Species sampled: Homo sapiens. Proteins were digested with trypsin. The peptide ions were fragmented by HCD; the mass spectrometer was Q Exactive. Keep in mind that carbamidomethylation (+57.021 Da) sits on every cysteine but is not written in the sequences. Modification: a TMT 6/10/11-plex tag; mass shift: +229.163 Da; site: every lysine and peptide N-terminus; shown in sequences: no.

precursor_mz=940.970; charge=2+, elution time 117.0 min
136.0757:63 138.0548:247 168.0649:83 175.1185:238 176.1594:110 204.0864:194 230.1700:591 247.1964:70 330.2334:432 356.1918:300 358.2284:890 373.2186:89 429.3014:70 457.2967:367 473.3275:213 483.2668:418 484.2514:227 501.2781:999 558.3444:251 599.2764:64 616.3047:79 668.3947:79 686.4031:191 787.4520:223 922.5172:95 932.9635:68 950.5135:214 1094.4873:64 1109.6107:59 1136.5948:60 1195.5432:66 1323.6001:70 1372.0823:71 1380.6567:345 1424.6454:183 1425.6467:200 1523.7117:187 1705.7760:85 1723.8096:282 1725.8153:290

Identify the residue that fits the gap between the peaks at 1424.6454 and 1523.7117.
Here the gap is 99.0663, a match for valine (V) with its residue mass of 99.0684.

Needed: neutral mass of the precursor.
The calculation (m/z − 1.00728) × 2 returns 1879.925 Da.

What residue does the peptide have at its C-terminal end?
R, that is, arginine.

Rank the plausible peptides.
QVTQTYWEDQPTR
P(correct): 99%

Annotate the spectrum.
- Y immonium, 136.0757
- y1, 175.1185
- cleaved tag, 230.1700
- a1, 330.2334
- y3-17, 356.1918
- b1, 358.2284
- y3, 373.2186
- a2, 429.3014
- b2, 457.2967
- y4-18, 483.2668
- y4-17, 484.2514
- y4, 501.2781
- b3, 558.3444
- y5-17, 599.2764
- y5, 616.3047
- b4-18, 668.3947
- b4, 686.4031
- b5, 787.4520
- a6, 922.5172
- b6, 950.5135
- y8, 1094.4873
- b7, 1136.5948
- y9, 1195.5432
- y10, 1323.6001
- b9, 1380.6567
- y11, 1424.6454
- y11 M+1, 1425.6467
- y12, 1523.7117

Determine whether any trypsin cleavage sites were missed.
The peptide contains none.

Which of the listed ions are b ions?
b1, b2, b3, b4, b5, b6, b7 and b9.

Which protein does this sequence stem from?
Thrombospondin-2 (THBS2, P35442), residues 1044 to 1056.

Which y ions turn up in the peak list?
y1, y3, y4, y5, y8, y9, y10, y11 and y12.